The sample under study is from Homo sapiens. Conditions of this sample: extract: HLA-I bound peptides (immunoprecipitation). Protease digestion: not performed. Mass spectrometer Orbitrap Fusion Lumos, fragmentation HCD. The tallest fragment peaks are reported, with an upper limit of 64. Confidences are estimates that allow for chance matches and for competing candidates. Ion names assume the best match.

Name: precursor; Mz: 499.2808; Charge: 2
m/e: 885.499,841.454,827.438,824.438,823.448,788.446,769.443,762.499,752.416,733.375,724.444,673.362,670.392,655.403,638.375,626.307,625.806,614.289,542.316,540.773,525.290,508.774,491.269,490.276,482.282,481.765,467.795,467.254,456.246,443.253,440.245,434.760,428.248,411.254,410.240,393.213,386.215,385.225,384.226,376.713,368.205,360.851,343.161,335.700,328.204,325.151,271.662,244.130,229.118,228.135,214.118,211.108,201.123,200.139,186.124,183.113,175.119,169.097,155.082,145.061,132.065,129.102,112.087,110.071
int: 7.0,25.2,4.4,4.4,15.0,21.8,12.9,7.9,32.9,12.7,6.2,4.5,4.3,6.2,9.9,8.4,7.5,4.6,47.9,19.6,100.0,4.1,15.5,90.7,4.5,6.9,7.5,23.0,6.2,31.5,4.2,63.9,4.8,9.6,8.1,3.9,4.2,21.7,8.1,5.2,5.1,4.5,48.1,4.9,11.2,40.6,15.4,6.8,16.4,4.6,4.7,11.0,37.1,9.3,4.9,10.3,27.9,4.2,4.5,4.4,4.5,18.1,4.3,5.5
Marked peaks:
- 175.12: y1 +R
- 542.32: y4 +PNR
- 271.66: y4^2+
- 655.40: y5 +I
- 328.20: y5^2+
- 769.44: y6 +N
- 385.23: y6^2+
- 434.76: y7^2+ +V
- 229.12: b2 +EV
- 343.16: b3 +N
- 456.25: b4 +I
- 823.45: b7 +PNR
- 525.29: y4-NH3
- 638.38: y5-NH3
- 752.42: y6-NH3
- 376.71: y6-NH3^2+
- 211.11: b2-H2O
- 325.15: b3-H2O
- 201.12: a2
- 428.25: a4
- 490.28: parent-H2O^2+
- 186.12: int. VN-CO
- 200.14: int. NI-CO
- 214.12: int. VN
- 228.14: int. NI
- 368.21: int. PNR
- 112.09: imm. R-NH3
Candidate sequences:
1. EVNIPNRR	99%
Modifications: none; Molecular formula: C41H72N16O13; Calculated monoisotopic mass: 996.5465 Da; Mass error: +0.6 ppm; Intensity explained: 66%; Bonds covered: 5 of 7; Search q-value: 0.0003; Species: Homo sapiens; Residues whose order the peaks leave open: P5-R7